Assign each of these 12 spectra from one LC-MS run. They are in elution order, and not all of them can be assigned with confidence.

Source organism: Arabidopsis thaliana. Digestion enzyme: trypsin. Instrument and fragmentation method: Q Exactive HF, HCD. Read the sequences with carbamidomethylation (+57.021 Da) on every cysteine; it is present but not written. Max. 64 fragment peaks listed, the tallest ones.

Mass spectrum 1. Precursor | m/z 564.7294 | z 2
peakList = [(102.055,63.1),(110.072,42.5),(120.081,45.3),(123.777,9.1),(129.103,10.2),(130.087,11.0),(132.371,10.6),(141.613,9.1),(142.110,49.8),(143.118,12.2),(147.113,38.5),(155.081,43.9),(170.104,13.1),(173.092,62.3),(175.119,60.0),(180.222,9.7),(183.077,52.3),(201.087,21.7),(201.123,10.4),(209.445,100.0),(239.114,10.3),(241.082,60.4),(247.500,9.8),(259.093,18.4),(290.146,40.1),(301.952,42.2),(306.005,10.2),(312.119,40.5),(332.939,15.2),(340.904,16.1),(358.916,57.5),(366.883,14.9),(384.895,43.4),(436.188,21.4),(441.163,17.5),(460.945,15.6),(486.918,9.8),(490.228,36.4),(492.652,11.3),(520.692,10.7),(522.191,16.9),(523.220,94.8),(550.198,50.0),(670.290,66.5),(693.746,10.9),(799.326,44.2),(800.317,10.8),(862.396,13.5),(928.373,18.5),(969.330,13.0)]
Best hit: EAEEFSCEK (99%)
Peak annotations:
102.055  a1
120.081  imm(F)
129.103  y1-H2O
130.087  y1-NH3
147.113  y1
173.092  a2
183.077  b2-H2O
201.087  b2
312.119  b3-H2O
436.188  y3
441.163  b4-H2O
523.220  y4
670.290  y5
799.326  y6
928.373  y7

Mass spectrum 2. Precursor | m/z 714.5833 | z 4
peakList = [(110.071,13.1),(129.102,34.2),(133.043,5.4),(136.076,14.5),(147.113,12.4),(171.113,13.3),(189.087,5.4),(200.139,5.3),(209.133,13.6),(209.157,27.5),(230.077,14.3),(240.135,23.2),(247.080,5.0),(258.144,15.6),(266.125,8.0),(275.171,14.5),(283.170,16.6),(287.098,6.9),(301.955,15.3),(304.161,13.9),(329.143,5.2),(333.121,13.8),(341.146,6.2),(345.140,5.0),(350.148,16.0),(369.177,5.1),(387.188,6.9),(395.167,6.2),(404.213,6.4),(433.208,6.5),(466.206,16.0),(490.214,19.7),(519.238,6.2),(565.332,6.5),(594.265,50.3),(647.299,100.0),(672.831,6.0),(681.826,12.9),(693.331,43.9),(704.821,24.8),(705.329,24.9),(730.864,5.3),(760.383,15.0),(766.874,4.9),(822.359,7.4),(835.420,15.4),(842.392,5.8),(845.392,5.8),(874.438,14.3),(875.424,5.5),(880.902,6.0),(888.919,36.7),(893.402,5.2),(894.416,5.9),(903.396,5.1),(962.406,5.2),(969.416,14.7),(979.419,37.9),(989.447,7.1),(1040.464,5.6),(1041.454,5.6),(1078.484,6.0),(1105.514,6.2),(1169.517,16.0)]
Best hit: HQEAQVNN[Deamidated]GVSTEDKNLDNIGADEQK isolated at M+1 (70%) / HQEAQVN[Deamidated]NGVSTEDKNLDNIGADEQK isolated at M+1 (20%)
Peak annotations (top candidate):
110.071  imm(H)
129.102  y1-H2O
147.113  y1
171.113  internal-IG
189.087  internal-ST
230.077  internal-NN[Deamidated]
258.144  y2-NH3
266.125  b2
275.171  y2
287.098  internal-NN[Deamidated]G
329.143  internal-QEA
387.188  y3-NH3
395.167  b3
404.213  y3
466.206  b4
490.214  b9^2
519.238  y4
594.265  b5
647.299  y6
672.831  y12^2
693.331  b6
760.383  y7
845.392  y15^2
874.438  y8
888.919  y16^2
903.396  b25^3
962.406  b9-NH3
979.419  b9
989.447  y9
1078.484  b10

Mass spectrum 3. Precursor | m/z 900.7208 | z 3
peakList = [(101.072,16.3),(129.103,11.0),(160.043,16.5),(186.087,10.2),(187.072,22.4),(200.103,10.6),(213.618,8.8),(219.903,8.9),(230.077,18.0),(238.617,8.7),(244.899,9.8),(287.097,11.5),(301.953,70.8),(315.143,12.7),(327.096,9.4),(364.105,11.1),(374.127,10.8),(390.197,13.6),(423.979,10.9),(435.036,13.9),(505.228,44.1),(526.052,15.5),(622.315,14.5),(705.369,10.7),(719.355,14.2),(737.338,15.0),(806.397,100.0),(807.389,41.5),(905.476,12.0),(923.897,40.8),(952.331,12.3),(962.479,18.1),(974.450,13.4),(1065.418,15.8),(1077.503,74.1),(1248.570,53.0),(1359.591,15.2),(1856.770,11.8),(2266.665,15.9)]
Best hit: NDGSSM[Oxidation]TENLGEAQGNN[Deamidated]GVSTIDNEK isolated at M+2 (90%)
Peak annotations:
101.072  imm(Q)
129.103  y1-H2O
186.087  internal-QG
187.072  internal-GE
200.103  internal-AQ
230.077  b2
287.097  b3
374.127  b4
390.197  y3
505.228  y4
719.355  y6
806.397  y7
952.331  b9
962.479  y9
1065.418  b10
1077.503  y10
1248.570  y12
1359.591  y13-NH3

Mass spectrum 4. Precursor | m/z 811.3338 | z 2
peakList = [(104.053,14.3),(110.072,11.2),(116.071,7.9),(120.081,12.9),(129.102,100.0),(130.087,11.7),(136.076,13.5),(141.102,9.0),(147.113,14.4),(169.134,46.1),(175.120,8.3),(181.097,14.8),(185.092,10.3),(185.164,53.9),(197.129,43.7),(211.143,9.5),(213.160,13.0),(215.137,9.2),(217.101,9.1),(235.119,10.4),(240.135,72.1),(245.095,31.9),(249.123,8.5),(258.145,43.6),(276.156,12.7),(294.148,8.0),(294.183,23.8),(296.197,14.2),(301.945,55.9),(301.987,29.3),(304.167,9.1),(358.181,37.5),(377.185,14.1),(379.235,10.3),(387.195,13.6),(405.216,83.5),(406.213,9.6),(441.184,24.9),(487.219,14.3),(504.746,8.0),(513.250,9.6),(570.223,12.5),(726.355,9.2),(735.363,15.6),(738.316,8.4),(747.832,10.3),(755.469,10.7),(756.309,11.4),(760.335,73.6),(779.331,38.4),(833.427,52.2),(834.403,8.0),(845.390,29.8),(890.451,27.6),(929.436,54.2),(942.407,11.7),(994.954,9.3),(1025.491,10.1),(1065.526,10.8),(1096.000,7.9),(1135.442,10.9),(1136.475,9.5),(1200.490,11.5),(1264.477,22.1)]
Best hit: M[Oxidation]PLEESYWEMM[Dioxidation]K (45%) / M[Oxidation]PLEESYWEM[Dioxidation]MK (45%)
The fragments leave the site open.
Peak annotations (top candidate):
104.053  imm(M)
129.102  y1-H2O
130.087  y1-NH3
136.076  imm(Y)
147.113  y1
181.097  b2-CH4SO
217.101  a2
245.095  b2
294.183  b3-CH4SO
358.181  b3
441.184  y3
487.219  b4
570.223  y4
756.309  y5
779.331  p-CH4SO^2
1135.442  y8
1264.477  y9

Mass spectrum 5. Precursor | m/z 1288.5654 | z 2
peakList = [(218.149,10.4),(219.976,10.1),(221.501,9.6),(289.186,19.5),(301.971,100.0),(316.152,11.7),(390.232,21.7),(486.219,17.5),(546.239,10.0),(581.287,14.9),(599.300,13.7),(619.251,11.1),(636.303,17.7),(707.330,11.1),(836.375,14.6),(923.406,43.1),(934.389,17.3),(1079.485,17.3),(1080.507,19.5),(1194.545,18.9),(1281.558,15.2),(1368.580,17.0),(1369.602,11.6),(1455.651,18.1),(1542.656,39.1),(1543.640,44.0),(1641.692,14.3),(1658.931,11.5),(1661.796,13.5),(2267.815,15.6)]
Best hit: TDVSTLDSDVSSSSN[Deamidated]GVSEADMTAAK isolated at M+1 (90%)
Peak annotations:
218.149  y2
289.186  y3
316.152  b3
390.232  y4
486.219  b5-H2O
599.300  b6-H2O
636.303  y6
707.330  y7
836.375  y8
923.406  y9
934.389  b9
1079.485  y11
1194.545  y12
1281.558  y13
1368.580  y14
1455.651  y15
1542.656  y16

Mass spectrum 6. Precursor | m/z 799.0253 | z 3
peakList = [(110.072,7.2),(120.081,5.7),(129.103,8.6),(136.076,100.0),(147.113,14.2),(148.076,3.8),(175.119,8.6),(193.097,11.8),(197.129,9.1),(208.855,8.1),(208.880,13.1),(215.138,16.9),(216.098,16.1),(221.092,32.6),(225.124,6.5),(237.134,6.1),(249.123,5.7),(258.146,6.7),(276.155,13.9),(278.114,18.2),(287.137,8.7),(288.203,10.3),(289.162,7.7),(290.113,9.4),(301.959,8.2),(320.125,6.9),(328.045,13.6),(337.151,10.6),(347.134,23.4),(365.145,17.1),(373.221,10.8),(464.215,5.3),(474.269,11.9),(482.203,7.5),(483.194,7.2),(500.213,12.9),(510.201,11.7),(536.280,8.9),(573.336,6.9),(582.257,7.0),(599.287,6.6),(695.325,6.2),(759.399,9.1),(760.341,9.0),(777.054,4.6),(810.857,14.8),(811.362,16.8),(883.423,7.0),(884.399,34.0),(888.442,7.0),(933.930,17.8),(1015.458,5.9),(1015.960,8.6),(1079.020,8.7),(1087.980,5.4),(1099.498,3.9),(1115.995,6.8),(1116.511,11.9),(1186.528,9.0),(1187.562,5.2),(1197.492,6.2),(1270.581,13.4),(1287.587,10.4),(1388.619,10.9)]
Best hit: YGGSYVFTMTTSSEHEQNVEK isolated at M+1 (99%)
Peak annotations:
110.072  imm(H)
120.081  imm(F)
129.103  y1-H2O
136.076  imm(Y)
147.113  y1
193.097  a2
221.092  b2
249.123  internal-FT
258.146  y2-H2O
276.155  y2
278.114  b3
337.151  a4
347.134  b4-H2O
365.145  b4
510.201  b5-H2O
760.341  y13^2
810.857  y14^2
811.362  y14^2+i
883.423  y7
884.399  y15^2
933.930  y16^2
1015.458  y17^2
1015.960  y17^2+i
1099.498  y9
1115.995  y20^2
1186.528  y10
1287.587  y11
1388.619  y12

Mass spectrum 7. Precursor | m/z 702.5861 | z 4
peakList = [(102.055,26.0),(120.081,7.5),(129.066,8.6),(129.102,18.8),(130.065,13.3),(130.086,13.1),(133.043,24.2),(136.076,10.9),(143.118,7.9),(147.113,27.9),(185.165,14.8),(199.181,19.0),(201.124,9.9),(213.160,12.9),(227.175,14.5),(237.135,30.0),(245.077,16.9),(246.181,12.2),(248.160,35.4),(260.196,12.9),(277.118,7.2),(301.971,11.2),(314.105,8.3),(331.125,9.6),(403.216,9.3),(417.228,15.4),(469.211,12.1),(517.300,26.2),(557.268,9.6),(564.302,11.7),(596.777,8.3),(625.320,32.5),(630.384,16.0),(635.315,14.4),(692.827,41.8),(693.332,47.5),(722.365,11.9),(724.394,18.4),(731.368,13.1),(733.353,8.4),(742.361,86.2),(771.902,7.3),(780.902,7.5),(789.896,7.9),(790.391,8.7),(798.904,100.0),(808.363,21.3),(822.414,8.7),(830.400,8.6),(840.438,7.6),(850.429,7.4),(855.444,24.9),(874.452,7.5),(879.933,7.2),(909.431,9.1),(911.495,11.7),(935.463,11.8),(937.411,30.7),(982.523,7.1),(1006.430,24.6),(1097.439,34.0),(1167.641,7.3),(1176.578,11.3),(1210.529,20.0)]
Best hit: RLM[Oxidation]FEDECILVDENDRVVGHDTK isolated at M+1 (99%)
Peak annotations:
102.055  imm(E)
120.081  imm(F)
129.102  y1-H2O
130.086  y1-NH3
133.043  imm(C(cam))
147.113  y1
185.165  internal-LV-CO
199.181  internal-IL-CO
213.160  internal-LV
227.175  internal-IL
245.077  internal-ED
248.160  y2
277.118  internal-FE
417.228  b3
469.211  b7^2
557.268  y5
564.302  b4
635.315  y11^2
692.827  y12^2
693.332  b5
733.353  y13-H2O^2
742.361  y13^2
789.896  y14-H2O^2
790.391  y14-NH3^2
798.904  y14^2
808.363  b6
855.444  y15^2
911.495  y8
935.463  y16^2
937.411  b7
1097.439  b8
1210.529  b9

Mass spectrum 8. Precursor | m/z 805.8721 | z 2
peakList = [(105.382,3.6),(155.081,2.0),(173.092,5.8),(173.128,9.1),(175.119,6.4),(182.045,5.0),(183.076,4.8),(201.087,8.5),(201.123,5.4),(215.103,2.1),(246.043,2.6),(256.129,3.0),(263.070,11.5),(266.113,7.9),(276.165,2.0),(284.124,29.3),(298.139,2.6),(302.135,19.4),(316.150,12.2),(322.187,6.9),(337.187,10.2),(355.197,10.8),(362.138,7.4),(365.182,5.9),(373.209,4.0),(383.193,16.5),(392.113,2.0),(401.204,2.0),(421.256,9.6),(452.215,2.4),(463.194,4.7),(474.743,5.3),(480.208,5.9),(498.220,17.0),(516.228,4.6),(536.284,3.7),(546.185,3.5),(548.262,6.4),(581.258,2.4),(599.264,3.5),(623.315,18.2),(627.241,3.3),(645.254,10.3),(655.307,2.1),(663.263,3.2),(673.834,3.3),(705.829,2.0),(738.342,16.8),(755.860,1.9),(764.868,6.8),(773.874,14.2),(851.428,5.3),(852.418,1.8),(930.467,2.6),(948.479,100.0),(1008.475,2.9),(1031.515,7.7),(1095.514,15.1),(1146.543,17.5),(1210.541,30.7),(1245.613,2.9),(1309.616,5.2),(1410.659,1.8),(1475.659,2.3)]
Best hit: EATVDM[Oxidation]PLDSDVFR (99%)
Peak annotations:
173.092  a2
173.128  internal-TV-CO
175.119  y1
183.076  b2-H2O
201.087  b2
201.123  internal-TV
215.103  internal-VD
263.070  internal-DM[Oxidation]
284.124  b3-H2O
298.139  internal-TVD-H2O
302.135  b3
316.150  internal-TVD
322.187  y2
362.138  internal-VDM[Oxidation]
373.209  a4
383.193  b4-H2O
401.204  b4
421.256  y3
474.743  y8^2
498.220  b5-H2O
516.228  b5
536.284  y4
548.262  y9^2
599.264  b6-CH4SO
623.315  y5
645.254  b6-H2O
655.307  y11^2
663.263  b6
673.834  y12-CH4SO^2
705.829  y12^2
738.342  y6
773.874  p-CH4SO^2
851.428  y7
930.467  y8-H2O
948.479  y8
1031.515  y9-CH4SO
1095.514  y9
1146.543  y10-CH4SO
1210.541  y10
1245.613  y11-CH4SO
1309.616  y11
1410.659  y12

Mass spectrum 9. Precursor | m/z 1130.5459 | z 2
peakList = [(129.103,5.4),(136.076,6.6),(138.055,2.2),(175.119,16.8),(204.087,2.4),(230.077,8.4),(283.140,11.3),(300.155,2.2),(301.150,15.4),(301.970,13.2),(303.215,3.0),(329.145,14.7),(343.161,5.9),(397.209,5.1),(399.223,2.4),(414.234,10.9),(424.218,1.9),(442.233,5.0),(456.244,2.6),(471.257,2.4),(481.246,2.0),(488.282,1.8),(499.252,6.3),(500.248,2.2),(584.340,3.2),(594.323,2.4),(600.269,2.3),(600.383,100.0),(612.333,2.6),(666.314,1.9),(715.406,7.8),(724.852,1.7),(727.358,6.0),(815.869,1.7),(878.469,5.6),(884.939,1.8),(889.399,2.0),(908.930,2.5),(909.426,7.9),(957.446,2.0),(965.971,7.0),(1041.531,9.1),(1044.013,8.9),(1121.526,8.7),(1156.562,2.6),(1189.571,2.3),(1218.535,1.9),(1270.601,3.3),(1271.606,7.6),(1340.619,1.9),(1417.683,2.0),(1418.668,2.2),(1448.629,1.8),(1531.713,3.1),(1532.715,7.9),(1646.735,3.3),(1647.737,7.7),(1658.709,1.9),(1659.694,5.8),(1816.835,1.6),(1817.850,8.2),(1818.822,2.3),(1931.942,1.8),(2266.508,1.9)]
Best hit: GDGVLGLDN[Deamidated]FNDYYDPSLKR isolated at M+1 (50%) / GDGVLGLDNFN[Deamidated]DYYDPSLKR isolated at M+1 (30%)
Peak annotations (top candidate):
136.076  imm(Y)
175.119  y1
230.077  b3
301.150  a4
303.215  y2
329.145  b4
399.223  internal-LGLD
414.234  a5
424.218  b5-H2O
442.233  b5
471.257  a6
481.246  b6-H2O
499.252  b6
584.340  a7
594.323  b7-H2O
600.383  y5
612.333  b7
715.406  y6
727.358  b8
815.869  y13-NH3^2
878.469  y7
909.426  y15^2
957.446  y16-NH3^2
965.971  y16^2
1041.531  y8
1044.013  y18^2
1121.526  p-NH3^2
1156.562  y9
1218.535  b12
1270.601  y10
1271.606  y10+i
1417.683  y11
1532.715  y12
1647.737  y13
1659.694  b15
1817.850  y15

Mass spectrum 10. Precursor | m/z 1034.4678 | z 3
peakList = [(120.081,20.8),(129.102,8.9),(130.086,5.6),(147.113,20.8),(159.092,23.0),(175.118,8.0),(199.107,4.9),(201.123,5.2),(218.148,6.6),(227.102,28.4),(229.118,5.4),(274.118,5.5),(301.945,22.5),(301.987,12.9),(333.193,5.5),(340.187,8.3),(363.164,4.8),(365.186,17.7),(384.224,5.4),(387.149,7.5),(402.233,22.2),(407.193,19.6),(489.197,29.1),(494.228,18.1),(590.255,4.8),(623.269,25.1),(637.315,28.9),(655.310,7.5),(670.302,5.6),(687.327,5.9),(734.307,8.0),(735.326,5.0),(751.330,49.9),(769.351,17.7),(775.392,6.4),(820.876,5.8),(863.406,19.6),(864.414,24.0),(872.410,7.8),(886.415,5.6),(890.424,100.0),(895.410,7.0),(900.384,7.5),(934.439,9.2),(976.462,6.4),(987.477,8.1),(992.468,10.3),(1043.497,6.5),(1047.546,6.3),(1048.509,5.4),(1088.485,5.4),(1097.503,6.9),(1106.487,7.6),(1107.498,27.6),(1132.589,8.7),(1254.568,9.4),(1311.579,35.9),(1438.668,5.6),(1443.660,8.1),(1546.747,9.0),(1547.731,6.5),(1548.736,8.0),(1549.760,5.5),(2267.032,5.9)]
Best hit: KATTPEFDPPPDFTNMGFDQIQEEM[Oxidation]AK isolated at M+1 (85%) / KATTPEFDPPPDFTN[Deamidated]MGFDQIQEEM[Oxidation]AK (10%)
Deamidation and a 13C precursor both add about 1 Da.
Peak annotations (top candidate):
120.081  imm(F)
129.102  y1-H2O
130.086  y1-NH3
147.113  y1
199.107  internal-TP
201.123  y2-NH3
218.148  y2
227.102  internal-PE
363.164  internal-FTN
365.186  y3
384.224  b4-H2O
387.149  internal-QEE
402.233  b4
407.193  internal-DPPP
489.197  internal-PEFD
494.228  y4
623.269  y5
655.310  internal-PPPDFT
687.327  y6-CH4SO
734.307  y6-NH3
751.330  y6
775.392  b7
820.876  b15-H2O^2
864.414  y7
872.410  b8-H2O
890.424  b8
895.410  b16^2
987.477  b9
992.468  y8
1043.497  y9-CH4SO
1107.498  y9
1254.568  y10
1311.579  y11
1443.660  b13

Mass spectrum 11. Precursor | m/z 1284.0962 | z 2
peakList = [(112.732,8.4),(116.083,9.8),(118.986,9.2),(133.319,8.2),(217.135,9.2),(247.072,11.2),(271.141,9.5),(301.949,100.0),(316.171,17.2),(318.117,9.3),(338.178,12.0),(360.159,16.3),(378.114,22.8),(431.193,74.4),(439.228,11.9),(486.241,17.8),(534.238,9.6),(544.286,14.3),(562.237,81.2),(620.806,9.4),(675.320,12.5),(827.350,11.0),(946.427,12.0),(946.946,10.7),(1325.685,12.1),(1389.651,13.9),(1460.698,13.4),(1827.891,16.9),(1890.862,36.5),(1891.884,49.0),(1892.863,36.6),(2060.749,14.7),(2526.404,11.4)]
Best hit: MDMIAIPDFAAGAM[Oxidation]ENYGLVTYR isolated at M+2 (90%)
Peak annotations:
247.072  b2
271.141  internal-AAGA
338.178  y2
360.159  internal-DMI
378.114  b3
431.193  internal-DMIA
439.228  y3
534.238  a5
562.237  b5
675.320  b6
1389.651  y12
1460.698  y13
1890.862  y17

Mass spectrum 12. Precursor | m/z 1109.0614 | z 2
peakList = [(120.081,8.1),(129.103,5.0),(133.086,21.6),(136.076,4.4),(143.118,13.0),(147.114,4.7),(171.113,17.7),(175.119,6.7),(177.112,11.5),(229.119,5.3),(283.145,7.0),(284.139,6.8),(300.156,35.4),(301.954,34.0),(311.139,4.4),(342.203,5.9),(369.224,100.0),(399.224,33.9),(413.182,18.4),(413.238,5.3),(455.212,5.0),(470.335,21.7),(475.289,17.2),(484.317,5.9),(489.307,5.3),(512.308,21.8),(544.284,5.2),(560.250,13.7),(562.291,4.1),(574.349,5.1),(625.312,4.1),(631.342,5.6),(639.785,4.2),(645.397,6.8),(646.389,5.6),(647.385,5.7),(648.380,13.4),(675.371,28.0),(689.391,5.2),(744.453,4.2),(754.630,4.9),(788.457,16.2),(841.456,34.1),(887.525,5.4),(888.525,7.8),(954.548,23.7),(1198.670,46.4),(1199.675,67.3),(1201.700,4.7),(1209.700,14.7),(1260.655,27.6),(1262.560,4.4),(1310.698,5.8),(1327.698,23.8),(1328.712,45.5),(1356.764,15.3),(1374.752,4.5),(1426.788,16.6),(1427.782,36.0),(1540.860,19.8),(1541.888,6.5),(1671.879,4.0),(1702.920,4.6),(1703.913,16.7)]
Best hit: ESSGSPWEFVGVLPLFDPPR isolated at M+1 (80%)
Peak annotations:
120.081  imm(F)
175.119  y1
369.224  y3
413.182  internal-PWE
560.250  internal-PWEF
841.456  y7
954.548  y8
1209.700  y11
1262.560  b12
1356.764  y12
1671.879  y14